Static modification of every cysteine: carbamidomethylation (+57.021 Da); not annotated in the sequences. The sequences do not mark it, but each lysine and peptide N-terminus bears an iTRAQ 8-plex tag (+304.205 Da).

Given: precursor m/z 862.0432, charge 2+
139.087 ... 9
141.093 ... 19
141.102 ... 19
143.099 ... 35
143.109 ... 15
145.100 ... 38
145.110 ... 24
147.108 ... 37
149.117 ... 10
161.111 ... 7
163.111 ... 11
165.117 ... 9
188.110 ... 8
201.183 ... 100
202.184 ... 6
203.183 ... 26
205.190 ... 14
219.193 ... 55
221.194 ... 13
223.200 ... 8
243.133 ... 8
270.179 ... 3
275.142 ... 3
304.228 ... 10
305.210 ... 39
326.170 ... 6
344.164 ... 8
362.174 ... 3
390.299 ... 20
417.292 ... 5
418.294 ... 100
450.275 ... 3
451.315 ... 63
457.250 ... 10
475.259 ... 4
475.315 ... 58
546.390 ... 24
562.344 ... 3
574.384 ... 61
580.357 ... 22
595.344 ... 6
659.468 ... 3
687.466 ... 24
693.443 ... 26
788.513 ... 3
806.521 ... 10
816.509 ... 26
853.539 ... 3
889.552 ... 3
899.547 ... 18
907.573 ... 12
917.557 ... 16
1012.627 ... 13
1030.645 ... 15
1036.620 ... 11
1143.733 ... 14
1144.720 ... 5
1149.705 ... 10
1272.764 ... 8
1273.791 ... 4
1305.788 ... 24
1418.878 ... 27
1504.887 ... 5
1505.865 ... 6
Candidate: IGVIETLLEK
P(correct): 99%
PTMs: only the fixed ones
Calculated mass: 1722.0752 Da
Mass error: -2.0 ppm
Bonds covered: 9 of 9
Precursor neutral mass: 1722.072 Da
Residues the ladder does not order: none
Peak labels:
139.087 ... 9 [?]
141.093 ... 19 [?]
141.102 ... 19 [?]
143.099 ... 35 [?]
143.109 ... 15 [?]
145.100 ... 38 [?]
145.110 ... 24 [?]
147.108 ... 37 [?]
149.117 ... 10 [?]
161.111 ... 7 [?]
163.111 ... 11 [?]
165.117 ... 9 [?]
188.110 ... 8 [?]
201.183 ... 100 [?]
202.184 ... 6 [?]
203.183 ... 26 [?]
205.190 ... 14 [?]
219.193 ... 55 [?]
221.194 ... 13 [?]
223.200 ... 8 [?]
243.133 ... 8 [IE internal]
270.179 ... 3 [GVI internal]
275.142 ... 3 [?]
304.228 ... 10 [?]
305.210 ... 39 [whole tag]
326.170 ... 6 [?]
344.164 ... 8 [?]
362.174 ... 3 [?]
390.299 ... 20 [a1]
417.292 ... 5 [?]
418.294 ... 100 [b1]
450.275 ... 3 [?]
451.315 ... 63 [y1]
457.250 ... 10 [?]
475.259 ... 4 [?]
475.315 ... 58 [b2]
546.390 ... 24 [a3]
562.344 ... 3 [y2-H2O]
574.384 ... 61 [b3]
580.357 ... 22 [y2]
595.344 ... 6 [?]
659.468 ... 3 [a4]
687.466 ... 24 [b4]
693.443 ... 26 [y3]
788.513 ... 3 [y4-H2O]
806.521 ... 10 [y4]
816.509 ... 26 [b5]
853.539 ... 3 [prec-NH3++]
889.552 ... 3 [y5-H2O]
899.547 ... 18 [b6-H2O]
907.573 ... 12 [y5]
917.557 ... 16 [b6]
1012.627 ... 13 [b7-H2O]
1030.645 ... 15 [b7]
1036.620 ... 11 [y6]
1143.733 ... 14 [b8]
1144.720 ... 5 [?]
1149.705 ... 10 [y7]
1272.764 ... 8 [b9]
1273.791 ... 4 [?]
1305.788 ... 24 [y9]
1418.878 ... 27 [?]
1504.887 ... 5 [?]
1505.865 ... 6 [?]

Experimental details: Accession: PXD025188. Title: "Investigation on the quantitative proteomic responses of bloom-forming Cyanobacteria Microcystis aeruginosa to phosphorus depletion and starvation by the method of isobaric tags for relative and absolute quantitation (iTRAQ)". The analysed material came from Microcystis aeruginosa. The study asks how phosphorus limitation changes the proteome of the bloom-forming cyanobacterium Microcystis aeruginosa FACHB-905 and its microcystin production. Cultures were grown for 7 days at 5.4, 0.054 or 0 mg/L phosphorus, and biological replicates were combined in one 8-plex iTRAQ experiment. The runs are the 15 SCX fractions of that single labelled mixture. Conditions of this sample: strain: FACHB-905; material: cells; medium: BG-11 with varied phosphorus; time: 7 days; mixed conditions: phosphorus 5.4 mg/L (2 replicates), 0.054 mg/L (3 replicates), 0 mg/L (3 replicates); fraction: SCX fraction 5. Proteins were subjected to digestion with trypsin. How were the spectra acquired? On Q Exactive HF, using HCD.